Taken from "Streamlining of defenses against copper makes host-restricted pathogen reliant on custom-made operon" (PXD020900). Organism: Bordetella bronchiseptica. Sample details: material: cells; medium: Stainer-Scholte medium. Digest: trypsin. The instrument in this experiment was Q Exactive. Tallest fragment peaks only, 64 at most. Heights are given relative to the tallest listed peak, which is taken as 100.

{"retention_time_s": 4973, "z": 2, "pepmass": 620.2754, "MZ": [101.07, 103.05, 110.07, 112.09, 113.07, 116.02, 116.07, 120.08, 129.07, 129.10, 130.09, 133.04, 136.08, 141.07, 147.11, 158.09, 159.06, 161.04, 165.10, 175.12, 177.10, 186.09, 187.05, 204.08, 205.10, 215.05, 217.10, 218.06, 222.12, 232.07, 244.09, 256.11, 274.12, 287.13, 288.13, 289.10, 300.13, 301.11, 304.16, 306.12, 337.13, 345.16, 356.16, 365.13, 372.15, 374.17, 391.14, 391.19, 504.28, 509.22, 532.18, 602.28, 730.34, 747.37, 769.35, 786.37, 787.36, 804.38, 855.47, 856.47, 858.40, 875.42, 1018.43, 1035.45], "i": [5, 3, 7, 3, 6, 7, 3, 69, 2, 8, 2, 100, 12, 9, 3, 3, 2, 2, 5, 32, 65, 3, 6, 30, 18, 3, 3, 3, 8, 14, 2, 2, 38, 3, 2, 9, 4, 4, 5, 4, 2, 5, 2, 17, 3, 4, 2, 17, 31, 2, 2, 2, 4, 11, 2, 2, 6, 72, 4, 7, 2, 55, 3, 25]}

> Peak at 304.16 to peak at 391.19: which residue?
The interval measures 87.03 and matches serine (S), residue mass 87.03.

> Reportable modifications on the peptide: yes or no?
Yes. Present: carbamidomethylation on C3.

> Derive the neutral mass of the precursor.
1238.536 Da, calculated as (m/z − 1.00728) × 2.

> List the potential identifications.
GFC(cam)AGQDLSER
Match confidence: almost certain

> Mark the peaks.
m/z 101.07: immonium Q
m/z 112.09: immonium R-NH3
m/z 120.08: immonium F
m/z 129.07: internal-AG
m/z 133.04: immonium C(cam)
m/z 158.09: y1-NH3
m/z 175.12: y1
m/z 177.10: a2
m/z 186.09: internal-GQ
m/z 204.08: internal-C(cam)A-CO
m/z 205.10: b2
m/z 232.07: internal-C(cam)A
m/z 244.09: internal-QD
m/z 287.13: y2-NH3
m/z 289.10: internal-C(cam)AG
m/z 301.11: internal-GQD
m/z 304.16: y2
m/z 337.13: a3
m/z 365.13: b3
m/z 372.15: internal-AGQD
m/z 374.17: y3-NH3
m/z 391.19: y3
m/z 504.28: y4
m/z 509.22: y9-H2O++
m/z 602.28: y5-NH3
m/z 730.34: y6-NH3
m/z 747.37: y6
m/z 786.37: y7-H2O
m/z 787.36: y7-NH3
m/z 804.38: y7
m/z 858.40: y8-NH3
m/z 875.42: y8
m/z 1018.43: y9-NH3
m/z 1035.45: y9

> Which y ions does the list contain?
y1, y2, y3, y4, y6, y7, y8 and y9.

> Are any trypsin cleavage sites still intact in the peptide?
The peptide contains none.

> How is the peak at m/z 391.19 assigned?
The peak at m/z 391.19 is y3: the last 3 residues (SER), charge 1+.